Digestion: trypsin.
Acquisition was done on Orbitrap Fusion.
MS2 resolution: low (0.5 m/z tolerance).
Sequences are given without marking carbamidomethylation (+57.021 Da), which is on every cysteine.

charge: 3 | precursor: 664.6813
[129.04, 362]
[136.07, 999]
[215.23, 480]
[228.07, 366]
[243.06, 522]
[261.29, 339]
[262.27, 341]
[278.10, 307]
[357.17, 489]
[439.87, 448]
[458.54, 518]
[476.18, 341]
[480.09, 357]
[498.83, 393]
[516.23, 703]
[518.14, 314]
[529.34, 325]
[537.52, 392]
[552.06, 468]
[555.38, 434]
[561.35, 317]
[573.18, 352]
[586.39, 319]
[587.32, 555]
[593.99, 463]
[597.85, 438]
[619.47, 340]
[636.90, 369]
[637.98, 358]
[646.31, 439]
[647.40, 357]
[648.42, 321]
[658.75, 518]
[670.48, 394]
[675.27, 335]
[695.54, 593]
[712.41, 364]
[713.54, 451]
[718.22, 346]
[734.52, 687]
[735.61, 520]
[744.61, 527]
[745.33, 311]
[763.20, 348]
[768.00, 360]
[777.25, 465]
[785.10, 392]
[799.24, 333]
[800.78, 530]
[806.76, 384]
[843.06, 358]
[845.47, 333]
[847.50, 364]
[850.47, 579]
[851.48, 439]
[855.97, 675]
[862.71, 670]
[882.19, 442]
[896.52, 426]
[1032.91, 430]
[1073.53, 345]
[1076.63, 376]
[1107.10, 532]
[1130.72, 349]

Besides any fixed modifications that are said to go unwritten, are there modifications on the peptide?
The answer is no.

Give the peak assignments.
458.54 y4; 586.39 b5; 587.32 y5; 734.52 y6; 744.61 b7; 768.00 b14 2+; 862.71 y7; 1076.63 y9; 1130.72 b11

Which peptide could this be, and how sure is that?
KDDKVASATDVQFETPLK
Probability: 0.99

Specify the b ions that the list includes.
b5, b7, b11 and b14.

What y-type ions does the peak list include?
y4, y5, y6, y7 and y9.